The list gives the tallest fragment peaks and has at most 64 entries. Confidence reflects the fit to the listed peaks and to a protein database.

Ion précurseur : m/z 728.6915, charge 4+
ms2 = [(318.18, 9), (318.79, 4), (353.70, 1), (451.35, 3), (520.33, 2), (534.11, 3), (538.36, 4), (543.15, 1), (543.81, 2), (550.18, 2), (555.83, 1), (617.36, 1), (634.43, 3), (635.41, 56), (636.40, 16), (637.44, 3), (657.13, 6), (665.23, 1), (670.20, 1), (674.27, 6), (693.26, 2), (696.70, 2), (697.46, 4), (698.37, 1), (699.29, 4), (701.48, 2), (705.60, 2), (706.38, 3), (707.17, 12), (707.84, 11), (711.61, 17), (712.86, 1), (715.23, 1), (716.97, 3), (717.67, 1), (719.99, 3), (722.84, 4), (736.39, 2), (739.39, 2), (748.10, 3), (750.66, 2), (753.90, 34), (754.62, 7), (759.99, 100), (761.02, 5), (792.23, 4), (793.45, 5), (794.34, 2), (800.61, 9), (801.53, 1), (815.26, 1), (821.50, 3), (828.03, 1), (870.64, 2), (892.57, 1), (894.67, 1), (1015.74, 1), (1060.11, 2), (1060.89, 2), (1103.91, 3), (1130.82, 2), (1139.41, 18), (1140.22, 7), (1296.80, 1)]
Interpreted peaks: 451.35 (y1 +K[TMTpro]) | 538.36 (y2 +S) | 635.41 (y3 +P) | 318.18 (y3^2+) | 706.38 (y4 +A) | 793.45 (y5 +S) | 657.13 (y10^2+) | 697.46 (b3 +TK[TMTpro]Y) | 800.61 (b9^2+) | 1103.91 (b15^2+) | 1139.41 (b16^2+ +A) | 759.99 (b16^3+) | 753.90 (b16-H2O^3+) | 707.17 (b14^3+ or y15^3+) | 636.40 (y3 isotope) | 698.37 (b3 isotope) | 794.34 (y5 isotope)
Assignment: TK[TMTpro]YPTQSGK[TMTpro]PPLLVSAPSK[TMTpro], firm
Modified residues: a TMTpro tag on K2, a TMTpro tag on K9 and a TMTpro tag on K19 | Chemical formula: C115[13C]21H226N26[15N]6O36 | Calculated mass: 2910.7364 Da | Mass error: +0.2 ppm | Bond coverage: 7 of 18 | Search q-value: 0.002 | Protein's organism: Homo sapiens | Neutral mass: 2910.737 Da | Order not shown by the fragments: T1-Y3, P4-K9, P10-V14

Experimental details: This sample is of Homo sapiens origin. The sample: strain: neuroblastoma cell line expressing inducible ALK-BirA*; material: cells; extract: streptavidin pull-down of biotinylated proteins. enzyme=trypsin. How were the spectra acquired? On Orbitrap Fusion Lumos, using CID. Fragment tolerance: 0.5 m/z.